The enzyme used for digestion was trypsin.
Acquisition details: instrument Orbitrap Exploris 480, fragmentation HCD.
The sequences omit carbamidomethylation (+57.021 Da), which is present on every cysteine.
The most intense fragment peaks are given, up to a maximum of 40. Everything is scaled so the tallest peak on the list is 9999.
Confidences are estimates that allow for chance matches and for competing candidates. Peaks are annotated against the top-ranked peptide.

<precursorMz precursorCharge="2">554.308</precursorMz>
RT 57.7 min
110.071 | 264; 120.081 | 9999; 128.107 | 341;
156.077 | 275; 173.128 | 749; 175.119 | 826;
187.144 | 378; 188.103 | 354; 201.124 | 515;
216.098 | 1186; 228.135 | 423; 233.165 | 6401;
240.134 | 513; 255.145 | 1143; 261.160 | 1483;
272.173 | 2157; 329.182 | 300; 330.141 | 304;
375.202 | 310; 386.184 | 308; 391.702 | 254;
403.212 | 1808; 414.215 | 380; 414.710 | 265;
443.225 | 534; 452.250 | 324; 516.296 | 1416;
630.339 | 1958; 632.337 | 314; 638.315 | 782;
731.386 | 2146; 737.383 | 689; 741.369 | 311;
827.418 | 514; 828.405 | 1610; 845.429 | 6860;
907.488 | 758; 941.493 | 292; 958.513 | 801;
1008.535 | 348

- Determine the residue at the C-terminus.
  K (lysine).

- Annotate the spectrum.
  452.250 y4
638.315 y6
737.383 y7
907.488 y9
1008.535 y10
201.124 b2
240.134 b3-H2O
173.128 a2
120.081 imm F

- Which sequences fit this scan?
  VTGLVADFASK - confident
Looks chimeric with: FLNTNIMPR (2+), giving y1 175.119, b2 261.160, y2 272.173, b3 375.202, y3 403.212, y4 516.296, y5 630.339, y6 731.386, y7 845.429, y8 958.513